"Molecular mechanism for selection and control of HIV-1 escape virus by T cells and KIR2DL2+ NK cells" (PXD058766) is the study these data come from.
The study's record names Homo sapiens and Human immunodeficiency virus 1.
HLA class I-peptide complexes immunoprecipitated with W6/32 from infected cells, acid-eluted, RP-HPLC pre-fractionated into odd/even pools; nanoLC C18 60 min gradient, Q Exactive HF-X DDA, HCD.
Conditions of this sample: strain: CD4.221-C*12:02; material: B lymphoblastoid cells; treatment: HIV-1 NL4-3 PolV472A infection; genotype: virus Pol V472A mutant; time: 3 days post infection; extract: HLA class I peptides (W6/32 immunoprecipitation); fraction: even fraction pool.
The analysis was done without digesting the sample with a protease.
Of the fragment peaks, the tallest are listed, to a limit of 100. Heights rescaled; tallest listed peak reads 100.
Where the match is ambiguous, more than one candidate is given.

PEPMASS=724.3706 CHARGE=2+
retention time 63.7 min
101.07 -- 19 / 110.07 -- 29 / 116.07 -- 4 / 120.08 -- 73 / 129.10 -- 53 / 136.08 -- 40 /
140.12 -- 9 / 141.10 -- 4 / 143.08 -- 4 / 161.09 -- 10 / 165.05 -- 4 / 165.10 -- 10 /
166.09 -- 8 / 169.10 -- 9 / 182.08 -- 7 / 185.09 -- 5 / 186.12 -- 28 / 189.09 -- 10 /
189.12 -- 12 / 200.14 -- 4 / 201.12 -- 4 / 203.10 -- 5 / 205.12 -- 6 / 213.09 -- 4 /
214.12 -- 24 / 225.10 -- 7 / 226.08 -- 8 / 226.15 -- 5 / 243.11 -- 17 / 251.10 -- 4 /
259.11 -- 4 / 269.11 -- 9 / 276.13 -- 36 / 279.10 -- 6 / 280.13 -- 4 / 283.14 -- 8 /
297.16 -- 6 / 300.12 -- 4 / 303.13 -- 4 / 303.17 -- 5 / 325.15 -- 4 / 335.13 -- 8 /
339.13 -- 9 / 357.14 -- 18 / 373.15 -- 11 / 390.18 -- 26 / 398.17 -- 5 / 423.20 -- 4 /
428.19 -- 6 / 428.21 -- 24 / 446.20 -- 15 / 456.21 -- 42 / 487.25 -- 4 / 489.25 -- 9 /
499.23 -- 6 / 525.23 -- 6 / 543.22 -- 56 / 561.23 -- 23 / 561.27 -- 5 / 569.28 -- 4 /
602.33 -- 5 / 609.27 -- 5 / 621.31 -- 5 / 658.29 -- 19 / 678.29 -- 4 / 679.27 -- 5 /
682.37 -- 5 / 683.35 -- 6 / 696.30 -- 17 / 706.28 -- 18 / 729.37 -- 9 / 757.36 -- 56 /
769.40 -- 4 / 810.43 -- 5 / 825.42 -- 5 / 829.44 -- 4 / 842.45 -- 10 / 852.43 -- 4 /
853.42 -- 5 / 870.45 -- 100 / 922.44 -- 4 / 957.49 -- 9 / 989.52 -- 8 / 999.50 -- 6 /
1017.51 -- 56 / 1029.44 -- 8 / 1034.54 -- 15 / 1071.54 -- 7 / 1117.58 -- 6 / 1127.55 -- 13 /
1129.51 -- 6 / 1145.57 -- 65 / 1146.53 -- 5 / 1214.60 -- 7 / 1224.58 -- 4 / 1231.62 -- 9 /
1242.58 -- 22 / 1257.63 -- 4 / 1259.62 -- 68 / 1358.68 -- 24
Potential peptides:
* TSNFAHVIFQNVA [99%]
PTMs: none | Chemical formula: C66H98N18O19 | Calculated mass: 1446.7256 Da | Intensity explained: 55% | Cleavages seen: 9 of 12 | Taxon: Homo sapiens | Order not shown by the fragments: T1-S2, F4-H6
Peak labels:
870.45 b8+
120.08 immonium F
1259.62 b11+
1145.57 b10+
1017.51 b9+
757.36 b7+
276.13 int FQ
110.07 immonium H
186.12 int NV-CO
390.18 int FQN
214.12 int NV
1358.68 b12+
1242.58 b11-NH3+
658.29 b6+
101.07 immonium Q
243.11 int QN
1127.55 b10-H2O+
189.12 y2+
161.09 a2+
842.45 a8+
189.09 b2+
1231.62 a11+
729.37 a7+
489.25 int FQNV
989.52 a9+
1117.58 a10+
999.50 b9-H2O+
303.17 y3+
853.42 b8-NH3+
561.27 y5-NH3+
621.31 b11-H2O++
852.43 b8-H2O+
303.13 b3+